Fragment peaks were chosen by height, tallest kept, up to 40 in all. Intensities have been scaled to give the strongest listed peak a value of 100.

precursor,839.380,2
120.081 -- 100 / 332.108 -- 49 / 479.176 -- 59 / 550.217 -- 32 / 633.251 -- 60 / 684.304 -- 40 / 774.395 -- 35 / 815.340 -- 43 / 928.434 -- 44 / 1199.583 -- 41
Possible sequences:
  (ac)-SSDFATVLMDMGFSK, very likely
PTMs: acetylation on the N-terminus | Formula: C73H112N16O25S2 | Calculated monoisotopic mass: 1676.7426 Da | Share of listed intensity explained: 93% | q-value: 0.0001 | Taxon: Nezara viridula | Observed mass: 1676.745 Da | Residues whose order the peaks leave open: S1-D3, T6-V7, D10-K15
Fragment matches: imm. F at 120.081; b6-H2O at 633.251; b4 at 479.176; b3 at 332.108; y8 at 928.434; y7 at 815.340; y11 at 1199.583; y6 at 684.304; b5 at 550.217

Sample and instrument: The biological source of the sample is Nezara viridula. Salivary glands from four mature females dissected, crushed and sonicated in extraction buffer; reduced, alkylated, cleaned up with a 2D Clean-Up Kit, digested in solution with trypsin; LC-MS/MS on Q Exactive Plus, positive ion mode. Recorded for this sample: material: salivary glands; sex and stage: mature female; extract: soluble protein extract, trypsin digest. Protease for the digest: trypsin. The data come from Q Exactive Plus.